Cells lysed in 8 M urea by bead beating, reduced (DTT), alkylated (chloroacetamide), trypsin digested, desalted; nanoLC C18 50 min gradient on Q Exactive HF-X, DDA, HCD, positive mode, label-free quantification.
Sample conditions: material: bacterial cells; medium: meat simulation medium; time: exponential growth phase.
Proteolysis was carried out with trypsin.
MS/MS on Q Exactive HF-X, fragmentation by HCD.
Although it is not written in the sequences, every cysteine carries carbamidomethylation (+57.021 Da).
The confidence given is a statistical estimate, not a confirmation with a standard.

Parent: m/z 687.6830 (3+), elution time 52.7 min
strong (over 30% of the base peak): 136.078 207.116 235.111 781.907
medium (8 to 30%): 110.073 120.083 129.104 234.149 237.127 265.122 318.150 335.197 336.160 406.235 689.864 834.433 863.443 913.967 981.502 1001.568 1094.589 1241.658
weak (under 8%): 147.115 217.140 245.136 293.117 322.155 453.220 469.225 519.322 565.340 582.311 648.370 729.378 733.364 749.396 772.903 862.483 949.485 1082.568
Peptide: YATYPSHFLFGEEIATSK [99%]
Theoretical neutral mass: 2059.9891 Da; Precursor error: +18.4 ppm; Bond coverage: 15 of 17; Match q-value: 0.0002; Neutral mass: 2060.027 Da
What each peak is: [(110.073, "immonium H"), (120.083, "immonium F"), (129.104, "y1-H2O"), (136.078, "immonium Y"), (147.115, "y1"), (207.116, "a2"), (234.149, "y2"), (235.111, "b2"), (237.127, "internal-TY-CO"), (265.122, "internal-TY"), (318.150, "b3-H2O"), (322.155, "internal-PSH"), (335.197, "y3"), (336.160, "b3"), (406.235, "y4"), (469.225, "internal-PSHF"), (519.322, "y5"), (582.311, "internal-PSHFL"), (648.370, "y6"), (689.864, "y12++"), (729.378, "internal-PSHFLF"), (772.903, "y14-H2O++"), (781.907, "y14++"), (834.433, "y8"), (863.443, "y15++"), (913.967, "y16++"), (949.485, "y17++"), (981.502, "y9"), (1094.589, "y10"), (1241.658, "y11")]